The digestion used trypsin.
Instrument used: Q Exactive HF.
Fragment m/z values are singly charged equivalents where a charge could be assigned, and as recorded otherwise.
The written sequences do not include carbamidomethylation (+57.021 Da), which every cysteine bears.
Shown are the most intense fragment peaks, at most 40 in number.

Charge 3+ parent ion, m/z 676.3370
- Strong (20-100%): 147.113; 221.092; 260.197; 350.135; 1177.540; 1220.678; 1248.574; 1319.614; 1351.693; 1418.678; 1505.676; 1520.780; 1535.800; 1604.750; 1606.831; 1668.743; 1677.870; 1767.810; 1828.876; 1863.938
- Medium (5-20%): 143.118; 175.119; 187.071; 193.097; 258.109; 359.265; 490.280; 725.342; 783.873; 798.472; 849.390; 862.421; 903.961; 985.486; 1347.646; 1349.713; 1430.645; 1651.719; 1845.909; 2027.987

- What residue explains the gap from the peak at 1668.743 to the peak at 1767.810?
  The residue mass of valine (V) is 99.068, which matches the gap of 99.067.

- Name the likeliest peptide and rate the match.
  YGEAAWEHREPNLDVIK
Estimated confidence: 0.99
Alternative assignments: none in contention

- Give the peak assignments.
  y16 1863.938 | y14 1677.870 | y12 1535.800 | y13 1606.831 | b14 1668.743 | b2 221.092 | y10 1220.678 | y1 147.113 | y2 260.197 | b3 350.135 | b15 1767.810 | y3 359.265 | y11 1349.713 | y15²⁺ 903.961 | GEA internal 258.109 | a2 193.097 | GE internal 187.071 | y7 798.472 | b14-NH3 1651.719

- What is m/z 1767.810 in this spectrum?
  m/z 1767.810 is assigned as b15, that is, the first 15 residues (YGEAAWEHREPNLDV), charge 1+.

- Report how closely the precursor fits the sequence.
  Theory gives m/z 676.3376; the error is then -0.8 ppm.

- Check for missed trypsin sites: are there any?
  1, located after R9.

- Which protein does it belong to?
  Biotin carboxylase (BJF96_g3229, A0AA44WMY0), residues 1058 to 1074 (shared; other genes: 1).